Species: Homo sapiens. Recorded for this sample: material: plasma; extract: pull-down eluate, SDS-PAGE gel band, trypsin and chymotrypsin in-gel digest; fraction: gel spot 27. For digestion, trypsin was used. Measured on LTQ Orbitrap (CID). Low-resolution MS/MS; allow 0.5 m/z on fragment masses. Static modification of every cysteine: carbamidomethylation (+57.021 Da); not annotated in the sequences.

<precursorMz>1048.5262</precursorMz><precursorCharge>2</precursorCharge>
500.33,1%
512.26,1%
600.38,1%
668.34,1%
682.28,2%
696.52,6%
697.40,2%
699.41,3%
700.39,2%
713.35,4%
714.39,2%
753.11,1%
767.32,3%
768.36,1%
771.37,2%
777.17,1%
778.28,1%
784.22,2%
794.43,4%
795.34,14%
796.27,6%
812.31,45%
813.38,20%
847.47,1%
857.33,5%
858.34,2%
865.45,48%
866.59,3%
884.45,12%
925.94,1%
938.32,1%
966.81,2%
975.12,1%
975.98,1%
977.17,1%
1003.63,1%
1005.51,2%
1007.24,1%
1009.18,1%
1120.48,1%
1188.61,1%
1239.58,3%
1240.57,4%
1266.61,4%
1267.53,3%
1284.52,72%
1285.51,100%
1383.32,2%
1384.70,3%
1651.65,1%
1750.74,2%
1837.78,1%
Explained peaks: 857.33 [y7+] | 1284.52 [y11+] | 713.35 [b7+] | 812.31 [b8+ +V] | 1239.58 [b12+] | 1266.61 [y11-H2O+] | 794.43 [b8-H2O+] | 795.34 [b8-NH3+] | 784.22 [a8+] | 714.39 [b7+ iso1] | 796.27 [b8-NH3+ iso1] | 813.38 [b8+ iso1] | 858.34 [y7+ iso1]
What it could be: {"IVNGEEAVPGSWPWQVSLQ": "60%"}
Observed mass: 2095.038 Da